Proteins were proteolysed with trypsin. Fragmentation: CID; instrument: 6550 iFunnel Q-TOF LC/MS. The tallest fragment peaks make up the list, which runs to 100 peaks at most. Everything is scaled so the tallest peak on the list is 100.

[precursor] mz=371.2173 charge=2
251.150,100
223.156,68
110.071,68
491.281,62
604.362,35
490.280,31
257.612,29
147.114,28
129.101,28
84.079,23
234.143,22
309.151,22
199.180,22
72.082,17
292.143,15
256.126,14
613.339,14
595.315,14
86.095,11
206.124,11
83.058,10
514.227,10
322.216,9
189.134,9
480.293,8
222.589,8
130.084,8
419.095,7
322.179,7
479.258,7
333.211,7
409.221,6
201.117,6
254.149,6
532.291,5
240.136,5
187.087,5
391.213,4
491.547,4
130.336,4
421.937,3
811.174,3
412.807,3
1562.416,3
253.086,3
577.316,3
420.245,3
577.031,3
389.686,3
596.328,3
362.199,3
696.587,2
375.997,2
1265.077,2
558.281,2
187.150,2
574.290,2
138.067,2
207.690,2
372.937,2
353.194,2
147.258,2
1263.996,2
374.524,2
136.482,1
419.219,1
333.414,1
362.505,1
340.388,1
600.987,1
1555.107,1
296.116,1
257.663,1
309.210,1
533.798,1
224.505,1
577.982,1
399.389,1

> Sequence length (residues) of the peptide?
A total of 7 residues.

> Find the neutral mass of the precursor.
By the relation M = (m/z − 1.00728) × 2, M is 740.420 Da.

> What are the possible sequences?
HIASVSK
How sure: 99%

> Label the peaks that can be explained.
72.082 (V immonium); 86.095 (L/I immonium); 110.071 (H immonium); 129.101 (y1-H2O+); 130.084 (y1-NH3+); 147.114 (y1+); 223.156 (a2+); 234.143 (y2+); 251.150 (b2+); 333.211 (y3+); 391.213 (b4-H2O+); 409.221 (b4+); 420.245 (y4+); 490.280 (b5-H2O+); 491.281 (y5+); 577.316 (b6-H2O+); 595.315 (b6+); 604.362 (y6+)

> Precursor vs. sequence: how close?
We calculate m/z 371.2163, so the error is +2.6 ppm.

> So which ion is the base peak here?
The peak at m/z 251.150 is assigned to b2+, which represents the first 2 residues (HI), charge 1+.